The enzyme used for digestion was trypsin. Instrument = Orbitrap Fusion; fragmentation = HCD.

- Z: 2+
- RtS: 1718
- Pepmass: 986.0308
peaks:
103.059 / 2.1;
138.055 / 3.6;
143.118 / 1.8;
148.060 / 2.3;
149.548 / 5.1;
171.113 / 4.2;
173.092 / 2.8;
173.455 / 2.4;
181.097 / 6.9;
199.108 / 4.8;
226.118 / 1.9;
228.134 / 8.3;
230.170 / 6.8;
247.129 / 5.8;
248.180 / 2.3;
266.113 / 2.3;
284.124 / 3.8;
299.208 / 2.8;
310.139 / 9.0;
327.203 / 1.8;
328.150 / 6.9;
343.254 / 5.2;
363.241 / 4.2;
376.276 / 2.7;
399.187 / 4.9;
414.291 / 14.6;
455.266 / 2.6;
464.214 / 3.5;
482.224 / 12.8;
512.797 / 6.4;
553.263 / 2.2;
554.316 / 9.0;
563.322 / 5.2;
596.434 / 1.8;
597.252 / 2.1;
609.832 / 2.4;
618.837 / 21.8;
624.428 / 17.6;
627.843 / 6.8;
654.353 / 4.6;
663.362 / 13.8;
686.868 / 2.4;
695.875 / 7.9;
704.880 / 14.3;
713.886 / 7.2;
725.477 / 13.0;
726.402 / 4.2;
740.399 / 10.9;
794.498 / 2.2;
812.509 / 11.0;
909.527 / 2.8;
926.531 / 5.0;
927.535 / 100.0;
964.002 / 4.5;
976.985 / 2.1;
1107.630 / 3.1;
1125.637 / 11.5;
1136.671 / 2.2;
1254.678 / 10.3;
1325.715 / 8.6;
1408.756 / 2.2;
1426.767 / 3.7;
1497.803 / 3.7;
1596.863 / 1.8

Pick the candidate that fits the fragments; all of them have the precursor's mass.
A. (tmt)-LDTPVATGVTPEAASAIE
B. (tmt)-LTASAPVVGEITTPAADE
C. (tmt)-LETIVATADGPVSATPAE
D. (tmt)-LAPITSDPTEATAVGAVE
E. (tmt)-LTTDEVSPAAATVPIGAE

D, sequence (tmt)-LAPITSDPTEATAVGAVE.

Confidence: high, 99%
Labelled peaks:
y1: 148.060
y2: 247.129
b1: 343.254
b2: 414.291
b4: 624.428
b5: 725.477
b6: 812.509
b7: 927.535
b9: 1125.637
b10: 1254.678
b11: 1325.715
b12: 1426.767
b13: 1497.803
b14: 1596.863
b6-H2O: 794.498
b7-H2O: 909.527
b9-H2O: 1107.630
b12-H2O: 1408.756
a4: 596.434
internal AV-CO: 143.118
internal AV: 171.113
internal AT: 173.092
internal PT-H2O: 181.097
internal PT: 199.108
internal AVG: 228.134
internal PTE-H2O: 310.139
internal VGAV: 327.203
internal PTE: 328.150
internal PTEA: 399.187
intact tag: 230.170